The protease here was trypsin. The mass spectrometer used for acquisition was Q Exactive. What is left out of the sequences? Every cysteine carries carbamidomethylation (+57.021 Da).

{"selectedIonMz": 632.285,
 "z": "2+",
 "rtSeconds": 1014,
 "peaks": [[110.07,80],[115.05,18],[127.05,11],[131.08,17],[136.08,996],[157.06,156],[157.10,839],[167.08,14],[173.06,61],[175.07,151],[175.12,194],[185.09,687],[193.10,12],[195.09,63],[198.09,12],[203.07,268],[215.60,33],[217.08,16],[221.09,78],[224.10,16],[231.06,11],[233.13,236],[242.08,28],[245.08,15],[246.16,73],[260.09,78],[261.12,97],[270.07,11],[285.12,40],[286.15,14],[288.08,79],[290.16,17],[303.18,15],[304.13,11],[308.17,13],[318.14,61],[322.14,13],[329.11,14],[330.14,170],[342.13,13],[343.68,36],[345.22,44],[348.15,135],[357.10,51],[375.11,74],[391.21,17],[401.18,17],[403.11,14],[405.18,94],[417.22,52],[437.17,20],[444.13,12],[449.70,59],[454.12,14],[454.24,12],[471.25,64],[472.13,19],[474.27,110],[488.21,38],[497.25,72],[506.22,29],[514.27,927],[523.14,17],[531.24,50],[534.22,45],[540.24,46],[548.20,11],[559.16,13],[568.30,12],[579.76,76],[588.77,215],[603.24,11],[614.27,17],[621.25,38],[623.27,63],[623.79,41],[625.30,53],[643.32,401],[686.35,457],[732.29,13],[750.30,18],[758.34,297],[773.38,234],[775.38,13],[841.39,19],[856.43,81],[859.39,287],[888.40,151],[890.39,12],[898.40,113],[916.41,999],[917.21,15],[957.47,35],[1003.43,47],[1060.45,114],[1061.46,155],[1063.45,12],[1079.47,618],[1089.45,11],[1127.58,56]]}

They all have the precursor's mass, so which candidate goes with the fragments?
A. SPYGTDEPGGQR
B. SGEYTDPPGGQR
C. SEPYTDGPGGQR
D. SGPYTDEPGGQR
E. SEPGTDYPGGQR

Answer: A

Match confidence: high, 99%
Peak annotations: 115.05 -> internal GG; 136.08 -> Imm-Y; 157.10 -> a2+; 167.08 -> b2-H2O+; 175.12 -> y1+; 185.09 -> b2+; 193.10 -> internal YG-CO; 217.08 -> internal TD; 221.09 -> internal YG; 233.13 -> internal PY-CO; 245.08 -> internal DE; 261.12 -> internal PY; 286.15 -> y2-NH3+; 303.18 -> y2+; 318.14 -> internal PYG; 322.14 -> internal YGT; 330.14 -> b3-H2O+; 342.13 -> internal DEP; 348.15 -> b3+; 405.18 -> b4+; 417.22 -> y4+; 437.17 -> internal YGTD; 449.70 -> y9-H2O++; 488.21 -> b5-H2O+; 497.25 -> y5-NH3+; 506.22 -> b5+; 514.27 -> y5+; 531.24 -> y10-H2O++; 534.22 -> internal PYGTD; 540.24 -> y10++; 579.76 -> y11-H2O++; 588.77 -> y11++; 603.24 -> b6-H2O+; 621.25 -> b6+; 623.27 -> p-H2O++; 625.30 -> y6-H2O+; 643.32 -> y6+; 732.29 -> b7-H2O+; 750.30 -> b7+; 758.34 -> y7+; 841.39 -> y8-H2O+; 859.39 -> y8+; 898.40 -> y9-H2O+; 916.41 -> y9+; 1061.46 -> y10-H2O+; 1079.47 -> y10+; 1089.45 -> b11+